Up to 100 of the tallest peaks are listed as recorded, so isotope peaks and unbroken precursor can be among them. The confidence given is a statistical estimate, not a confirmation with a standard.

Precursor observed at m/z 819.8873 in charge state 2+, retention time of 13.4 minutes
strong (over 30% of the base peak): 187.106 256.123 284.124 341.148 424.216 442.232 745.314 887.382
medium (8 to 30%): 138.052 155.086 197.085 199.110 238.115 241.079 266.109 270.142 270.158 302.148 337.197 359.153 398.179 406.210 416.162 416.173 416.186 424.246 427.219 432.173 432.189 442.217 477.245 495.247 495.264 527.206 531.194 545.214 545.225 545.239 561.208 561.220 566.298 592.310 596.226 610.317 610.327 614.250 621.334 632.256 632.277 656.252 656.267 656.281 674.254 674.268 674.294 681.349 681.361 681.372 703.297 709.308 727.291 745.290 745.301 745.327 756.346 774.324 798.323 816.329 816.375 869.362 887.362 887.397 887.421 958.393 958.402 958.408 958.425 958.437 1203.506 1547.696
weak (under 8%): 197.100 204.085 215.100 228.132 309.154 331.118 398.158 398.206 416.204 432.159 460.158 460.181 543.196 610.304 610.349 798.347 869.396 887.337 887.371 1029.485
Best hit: (+42.01)-ATSGGEEAAAAAPAPGTPA
Reliability: 99%
Chemical formula: C68H107N19O28
Calculated monoisotopic mass: 1637.7533 Da
Intensity explained: 39%
Protein match: E3 ubiquitin-protein ligase UBR4 (UBR4, Q5T4S7)
Position in protein: 2-20
Organism: Homo sapiens
Measured neutral mass: 1637.760 Da
Order not shown by the fragments: A1-T2, S3-G4, P13-A14, P15-T17, P18-A19
Interpreted peaks:
187.106: y2
215.100: b2
270.142: y3-H2O
284.124: b3-H2O
341.148: b4-H2O
359.153: b4
398.158: b5-H2O
416.173: b5
424.216: y5-H2O
442.232: y5
495.264: y6-H2O
527.206: b6-H2O
545.225: b6
592.310: y7-H2O
610.317: y7
656.252: b7-H2O
674.268: b7
681.361: y8
727.291: b8-H2O
745.301: b8
798.323: b9-H2O
816.329: b9
869.362: b10-H2O
887.371: b10
958.408: b11

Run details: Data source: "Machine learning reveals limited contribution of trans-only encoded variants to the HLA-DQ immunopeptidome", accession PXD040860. Source species: Homo sapiens. Sample details: run type: fraction series; strain: IHW09090; material: HLA-homozygous B lymphoblastoid cells; medium: RPMI with 15% fetal bovine serum and sodium pyruvate; extract: HLA-DQ-bound peptides (SPVL3 antibody affinity eluate); fraction: RP-HPLC fraction 17. No protease was added before measurement. MS instrument: TripleTOF 5600.